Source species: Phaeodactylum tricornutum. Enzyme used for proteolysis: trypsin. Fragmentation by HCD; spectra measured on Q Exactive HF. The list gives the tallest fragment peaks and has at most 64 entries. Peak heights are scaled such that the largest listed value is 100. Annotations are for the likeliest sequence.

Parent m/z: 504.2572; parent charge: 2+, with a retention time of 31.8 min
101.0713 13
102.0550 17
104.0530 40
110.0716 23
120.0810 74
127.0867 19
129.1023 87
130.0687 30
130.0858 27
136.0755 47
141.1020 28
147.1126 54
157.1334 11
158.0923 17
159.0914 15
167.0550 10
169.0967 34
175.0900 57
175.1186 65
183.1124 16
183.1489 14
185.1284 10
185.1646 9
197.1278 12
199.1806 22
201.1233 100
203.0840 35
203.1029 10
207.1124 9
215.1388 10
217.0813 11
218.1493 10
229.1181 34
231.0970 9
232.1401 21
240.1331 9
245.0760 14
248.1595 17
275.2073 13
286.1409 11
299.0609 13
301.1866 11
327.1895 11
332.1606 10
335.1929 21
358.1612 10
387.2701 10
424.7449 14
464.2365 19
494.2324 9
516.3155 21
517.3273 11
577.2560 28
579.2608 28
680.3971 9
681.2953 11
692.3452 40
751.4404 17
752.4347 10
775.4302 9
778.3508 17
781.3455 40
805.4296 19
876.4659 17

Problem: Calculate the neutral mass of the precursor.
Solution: Multiplying (m/z − 1.00728) by 2 gives a neutral mass of 1006.500 Da.

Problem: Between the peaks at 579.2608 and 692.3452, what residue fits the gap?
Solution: Observed difference: 113.0844. Matching residue: leucine or isoleucine (L/I). Residue mass: 113.0841.

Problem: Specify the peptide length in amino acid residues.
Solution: It has 9 residues.

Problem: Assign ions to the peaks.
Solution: 147.1126: y1, 248.1595: y2, 335.1929: y3, 464.2365: y4, 579.2608: y5, 692.3452: y6, 805.4296: y7, 876.4659: y8, 203.0840: b2, 129.1023: y1-H2O, 130.0858: y1-NH3, 175.0900: a2, 358.1612: internal LDE, 102.0550: imm(E), 104.0530: imm(M)

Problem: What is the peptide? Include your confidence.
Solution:
1. MAILDESTK 0.99

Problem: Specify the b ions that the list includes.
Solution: b2.

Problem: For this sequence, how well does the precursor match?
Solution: theoretical_mz=504.2575; error=-0.6 ppm.